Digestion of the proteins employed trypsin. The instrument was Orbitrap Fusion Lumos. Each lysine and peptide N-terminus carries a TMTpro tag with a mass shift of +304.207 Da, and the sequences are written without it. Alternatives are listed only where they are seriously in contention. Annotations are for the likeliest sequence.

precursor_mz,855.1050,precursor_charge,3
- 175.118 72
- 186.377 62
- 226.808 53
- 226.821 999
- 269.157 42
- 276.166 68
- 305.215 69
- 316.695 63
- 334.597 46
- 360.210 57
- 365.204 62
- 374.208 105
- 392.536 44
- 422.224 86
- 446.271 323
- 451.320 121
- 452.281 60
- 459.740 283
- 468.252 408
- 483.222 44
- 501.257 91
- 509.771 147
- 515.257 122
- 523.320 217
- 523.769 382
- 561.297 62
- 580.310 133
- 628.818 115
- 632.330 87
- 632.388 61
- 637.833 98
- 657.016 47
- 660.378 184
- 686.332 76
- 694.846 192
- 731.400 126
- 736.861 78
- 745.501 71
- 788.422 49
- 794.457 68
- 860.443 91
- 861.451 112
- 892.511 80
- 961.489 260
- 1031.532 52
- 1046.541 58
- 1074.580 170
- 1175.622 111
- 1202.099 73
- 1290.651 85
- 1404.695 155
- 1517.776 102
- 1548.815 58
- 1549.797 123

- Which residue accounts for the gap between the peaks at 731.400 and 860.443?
  Gap of 129.043 observed, consistent with residue mass 129.043 for glutamate (E).

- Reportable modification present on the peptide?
  No, there is none to report.

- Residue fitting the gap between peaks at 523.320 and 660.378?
  The spacing of 137.058 matches histidine (H), whose residue mass is 137.059.

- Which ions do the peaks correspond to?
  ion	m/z
b_7(2+)	523.769
y_4	446.271
b_6(2+)	459.740
y_9	961.489
b_2	523.320
b_10(2+)	694.846
b_3	660.378
y_10	1074.580
y_13	1404.695
b_8(2+)	580.310
y_7	731.400
b_7-NH3(2+)	515.257
b_9-NH3(2+)	628.818
b_5	861.451
y_11	1175.622
b_4(2+)	374.208
y_14	1517.776
y_8	860.443
y_6	632.330
b_5-H2O(2+)	422.224
y_12	1290.651
b_11-NH3(2+)	736.861
b_10-NH3(2+)	686.332
y_1	175.118
whole tag	305.215
y_5	561.297
b_4-H2O(2+)	365.204
a_3	632.388
b_1	452.281

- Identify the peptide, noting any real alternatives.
  1. FAHSNGQLNDTLTEVADGTLR: near certain, 99%

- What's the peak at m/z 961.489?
  The ion at m/z 961.489 is y_9, corresponding to the last 9 residues (TEVADGTLR), charge 1+.